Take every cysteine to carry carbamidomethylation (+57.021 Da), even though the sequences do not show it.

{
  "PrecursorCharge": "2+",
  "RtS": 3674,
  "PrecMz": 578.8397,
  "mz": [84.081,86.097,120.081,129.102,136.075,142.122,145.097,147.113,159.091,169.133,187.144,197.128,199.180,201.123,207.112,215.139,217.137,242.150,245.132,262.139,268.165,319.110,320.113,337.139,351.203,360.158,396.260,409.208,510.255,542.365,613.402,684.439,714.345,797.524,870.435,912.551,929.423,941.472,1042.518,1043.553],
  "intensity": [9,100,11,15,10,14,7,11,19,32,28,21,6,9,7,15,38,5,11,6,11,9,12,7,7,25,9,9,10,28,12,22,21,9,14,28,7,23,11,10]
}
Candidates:
1. IMDIAAPGLKK, firm
Modified residues: none
Elemental formula: C52H93N13O14S
Precursor mass error: -3.2 ppm
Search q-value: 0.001
Organism: Segatella baroniae
Observed mass: 1155.665 Da
Cleavage: one end was not made by the enzyme
Order taken from the database: I1-M2, P7-K10
Fragment matches:
- K-NH3 immonium, 84.081
- L/I immonium, 86.097
- y1-H2O, 129.102
- y1, 147.113
- a2, 217.137
- b2, 245.132
- int PGL, 268.165
- b3, 360.158
- int PGLK, 396.260
- y5, 542.365
- y6, 613.402
- y7, 684.439
- y8, 797.524
- y9, 912.551

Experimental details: The sample was taken from Segatella baroniae B14. Recorded for this sample: strain: B14; material: cells; medium: M2-B. The protein sample was treated with trypsin for digestion. Fragmentation: HCD; instrument: Q Exactive HF.